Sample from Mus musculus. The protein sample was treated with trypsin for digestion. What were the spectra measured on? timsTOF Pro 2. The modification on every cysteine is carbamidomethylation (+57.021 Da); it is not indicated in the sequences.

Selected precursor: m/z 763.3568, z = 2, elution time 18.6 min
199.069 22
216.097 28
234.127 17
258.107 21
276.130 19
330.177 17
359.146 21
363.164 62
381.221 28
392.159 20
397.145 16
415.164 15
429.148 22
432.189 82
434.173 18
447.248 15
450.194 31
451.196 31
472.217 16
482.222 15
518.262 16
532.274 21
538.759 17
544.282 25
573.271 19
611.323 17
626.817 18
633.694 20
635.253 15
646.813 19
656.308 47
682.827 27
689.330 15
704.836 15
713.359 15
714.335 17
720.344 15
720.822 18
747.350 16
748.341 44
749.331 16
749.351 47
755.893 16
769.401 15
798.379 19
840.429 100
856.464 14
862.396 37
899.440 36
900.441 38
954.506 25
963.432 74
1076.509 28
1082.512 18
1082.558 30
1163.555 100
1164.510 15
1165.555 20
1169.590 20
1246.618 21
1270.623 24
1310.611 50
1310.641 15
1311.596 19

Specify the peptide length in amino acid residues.
It contains 13 residues.

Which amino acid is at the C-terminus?
The residue is lysine (K).

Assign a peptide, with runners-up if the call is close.
1. SQFSLTNGM(ox)YPHK, almost certain

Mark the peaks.
199.069  b2-17
216.097  b2
363.164  b3
381.221  y3
432.189  b4-18
450.194  b4
482.222  y8^2
538.759  y9^2
544.282  y4
573.271  y10-18^2
646.813  y11-18^2
748.341  y6
862.396  y7
963.432  y8
1076.509  y9
1163.555  y10
1246.618  y11-64
1310.611  y11